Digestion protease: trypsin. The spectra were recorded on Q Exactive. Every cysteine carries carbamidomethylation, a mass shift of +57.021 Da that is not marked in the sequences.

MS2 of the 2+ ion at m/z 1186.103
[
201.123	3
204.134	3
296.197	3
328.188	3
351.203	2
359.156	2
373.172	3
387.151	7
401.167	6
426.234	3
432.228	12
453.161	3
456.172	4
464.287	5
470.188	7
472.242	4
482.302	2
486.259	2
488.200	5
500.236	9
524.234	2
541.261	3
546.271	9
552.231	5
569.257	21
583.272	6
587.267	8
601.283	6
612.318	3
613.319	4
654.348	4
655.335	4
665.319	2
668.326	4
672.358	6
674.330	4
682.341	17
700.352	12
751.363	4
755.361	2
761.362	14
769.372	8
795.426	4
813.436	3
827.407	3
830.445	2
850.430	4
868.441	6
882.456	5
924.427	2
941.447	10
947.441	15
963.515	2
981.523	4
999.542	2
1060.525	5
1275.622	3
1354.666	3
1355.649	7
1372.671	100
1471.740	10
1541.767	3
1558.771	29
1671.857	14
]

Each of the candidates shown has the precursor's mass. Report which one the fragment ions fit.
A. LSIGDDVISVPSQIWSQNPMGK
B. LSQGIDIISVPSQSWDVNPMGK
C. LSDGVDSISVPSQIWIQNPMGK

LSIGDDVISVPSQIWSQNPMGK, option A.

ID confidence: 99%
Annotation:
204.134,y2
432.228,y4
546.271,y5
674.330,y6
761.362,y7
947.441,y8
1060.525,y9
1275.622,y11
1372.671,y12
1471.740,y13
1558.771,y14
1671.857,y15
201.123,b2
486.259,b5
601.283,b6
700.352,b7
813.436,b8
999.542,b10
1354.666,y12-H2O
1355.649,y12-NH3
296.197,b3-H2O
583.272,b6-H2O
682.341,b7-H2O
795.426,b8-H2O
882.456,b9-H2O
981.523,b10-H2O
672.358,a7
328.188,DVI internal
373.172,SIGD internal
387.151,GDDV internal
401.167,IGDD internal
426.234,PSQI internal
612.318,PSQIW internal